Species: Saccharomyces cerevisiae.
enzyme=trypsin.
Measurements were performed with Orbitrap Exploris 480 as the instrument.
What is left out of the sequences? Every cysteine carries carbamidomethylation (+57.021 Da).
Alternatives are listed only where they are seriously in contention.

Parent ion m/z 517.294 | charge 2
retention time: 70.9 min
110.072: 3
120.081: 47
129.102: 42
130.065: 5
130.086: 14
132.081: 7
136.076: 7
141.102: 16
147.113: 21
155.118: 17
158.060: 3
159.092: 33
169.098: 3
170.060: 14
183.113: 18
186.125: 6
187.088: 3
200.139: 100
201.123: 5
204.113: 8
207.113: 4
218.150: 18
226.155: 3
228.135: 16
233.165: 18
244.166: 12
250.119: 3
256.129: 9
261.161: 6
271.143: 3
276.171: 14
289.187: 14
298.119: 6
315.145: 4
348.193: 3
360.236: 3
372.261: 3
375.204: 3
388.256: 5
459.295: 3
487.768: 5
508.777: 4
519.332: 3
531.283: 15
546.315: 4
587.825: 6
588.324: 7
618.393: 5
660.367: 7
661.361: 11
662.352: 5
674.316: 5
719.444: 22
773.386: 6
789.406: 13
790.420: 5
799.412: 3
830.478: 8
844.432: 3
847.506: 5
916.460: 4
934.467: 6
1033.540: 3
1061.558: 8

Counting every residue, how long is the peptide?
Residues: 8.

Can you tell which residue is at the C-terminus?
Lysine, symbol K.

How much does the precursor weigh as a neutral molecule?
By the relation M = (m/z − 1.00728) × 2, M is 1032.573 Da.

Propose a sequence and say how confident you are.
WQTVFKPK (99%)

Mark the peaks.
120.081 imm F; 129.102 y1-H2O; 130.086 y1-NH3; 147.113 y1; 159.092 imm W; 226.155 y2-H2O; 244.166 y2; 298.119 b2-NH3; 315.145 b2; 348.193 internal TVF; 372.261 y3; 508.777 p-NH3 2+; 519.332 y4; 618.393 y5; 719.444 y6; 790.420 b6; 830.478 y7-NH3; 847.506 y7

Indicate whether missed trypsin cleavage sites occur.
None present.

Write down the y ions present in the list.
y1, y2, y3, y4, y5, y6 and y7.